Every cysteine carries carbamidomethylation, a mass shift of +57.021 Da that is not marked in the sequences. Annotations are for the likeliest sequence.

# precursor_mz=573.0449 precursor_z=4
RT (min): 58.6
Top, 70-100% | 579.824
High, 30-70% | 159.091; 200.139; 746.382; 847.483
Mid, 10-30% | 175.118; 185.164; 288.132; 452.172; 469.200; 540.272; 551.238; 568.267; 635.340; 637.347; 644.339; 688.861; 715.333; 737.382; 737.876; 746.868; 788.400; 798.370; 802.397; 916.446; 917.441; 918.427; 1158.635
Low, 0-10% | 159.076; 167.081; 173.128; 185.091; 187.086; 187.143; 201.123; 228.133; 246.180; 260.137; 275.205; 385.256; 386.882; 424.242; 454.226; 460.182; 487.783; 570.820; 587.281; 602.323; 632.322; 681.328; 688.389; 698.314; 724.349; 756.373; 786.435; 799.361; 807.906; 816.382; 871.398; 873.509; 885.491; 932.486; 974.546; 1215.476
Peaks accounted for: [(579.824, "y11(2+)"), (159.091, "imm. W"), (200.139, "VQ-CO internal"), (635.340, "y12-H2O(2+)"), (568.267, "b6"), (469.200, "b5"), (288.132, "TW internal"), (737.382, "y13(2+)"), (1158.635, "y11"), (715.333, "b7"), (551.238, "b6-NH3"), (644.339, "y12(2+)"), (798.370, "b8-H2O"), (540.272, "a6"), (452.172, "b5-NH3"), (570.820, "y11-H2O(2+)"), (873.509, "y8"), (386.882, "y11(3+)"), (688.389, "y6"), (487.783, "y9(2+)"), (816.382, "b8"), (454.226, "PEGAV internal"), (974.546, "y9"), (228.133, "VQ internal"), (159.076, "TG internal"), (799.361, "b8-NH3"), (275.205, "y2"), (260.137, "TW-CO internal"), (167.081, "PS-H2O internal"), (698.314, "b7-NH3"), (185.091, "PS internal")]
Proposed peptides:
1) NPEGAVFTWEPSTGKDAVQKK	confident
Precursor error: +3.0 ppm
Share of listed intensity explained: 55%
Backbone bonds with an ion: 10 of 20
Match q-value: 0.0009
Observed mass: 2288.150 Da
Residues the ladder does not order: N1-A5, P11-S12, G14-K15, D16-Q19

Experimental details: Conditions of this sample: strain: C57BL/6J; material: feces; treatment: 20% casein protein diet. Cleaved with trypsin. Acquired on Q Exactive HF with HCD.